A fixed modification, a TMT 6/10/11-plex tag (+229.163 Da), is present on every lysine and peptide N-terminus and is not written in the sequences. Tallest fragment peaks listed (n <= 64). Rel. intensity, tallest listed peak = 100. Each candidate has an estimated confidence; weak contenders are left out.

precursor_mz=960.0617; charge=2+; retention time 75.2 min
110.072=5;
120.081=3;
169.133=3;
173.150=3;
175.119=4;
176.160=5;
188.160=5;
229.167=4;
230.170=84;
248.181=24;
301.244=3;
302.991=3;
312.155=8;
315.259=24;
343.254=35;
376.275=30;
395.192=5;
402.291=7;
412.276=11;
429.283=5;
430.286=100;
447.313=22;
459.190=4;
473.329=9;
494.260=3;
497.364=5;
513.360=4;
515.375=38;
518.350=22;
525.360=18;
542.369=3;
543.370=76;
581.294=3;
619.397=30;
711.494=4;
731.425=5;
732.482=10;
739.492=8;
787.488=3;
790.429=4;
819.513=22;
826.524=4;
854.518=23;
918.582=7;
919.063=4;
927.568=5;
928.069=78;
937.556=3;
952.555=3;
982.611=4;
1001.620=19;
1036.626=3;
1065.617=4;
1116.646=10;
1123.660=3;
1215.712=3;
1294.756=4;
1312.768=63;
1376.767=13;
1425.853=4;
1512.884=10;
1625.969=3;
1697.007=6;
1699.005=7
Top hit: ISIPVDM(+15.99)VSITAAK
Reliability: near certain, 99%
Elemental formula: C80[13C]8H153N17[15N]2O25S; Theoretical neutral mass: 1918.1215 Da; Precursor error: -6.6 ppm; Share of listed intensity explained: 84%; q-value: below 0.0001; Source protein: Nebulin (NEB, F6U1P4); Species: Equus caballus; Neutral mass: 1918.109 Da; Residues the ladder does not order: P4-V5
Peak annotations:
| m/z | ion |
|---|---|
| 230.170 | cleaved tag |
| 312.155 | internal PVD |
| 315.259 | a1 |
| 343.254 | b1 |
| 376.275 | y1 |
| 402.291 | a2 |
| 412.276 | b2-H2O |
| 430.286 | b2 |
| 447.313 | y2 |
| 459.190 | internal PVDM(+15.99) |
| 515.375 | a3 |
| 518.350 | y3 |
| 525.360 | b3-H2O |
| 543.370 | b3 |
| 619.397 | y4 |
| 711.494 | a5 |
| 732.482 | y5 |
| 739.492 | b5 |
| 819.513 | y6 |
| 826.524 | a6 |
| 854.518 | b6 |
| 918.582 | y7 |
| 928.069 | prec-CH4SO^2 |
| 937.556 | b7-CH4SO |
| 1001.620 | y8-CH4SO |
| 1036.626 | b8-CH4SO |
| 1065.617 | y8 |
| 1116.646 | y9-CH4SO |
| 1123.660 | b9-CH4SO |
| 1215.712 | y10-CH4SO |
| 1312.768 | y11-CH4SO |
| 1376.767 | y11 |
| 1425.853 | y12-CH4SO |
| 1512.884 | y13-CH4SO |

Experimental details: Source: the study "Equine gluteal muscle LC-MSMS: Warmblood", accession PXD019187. The analysed material came from Equus caballus. The digesting enzyme was trypsin. Mass spectrometer used: Q Exactive HF.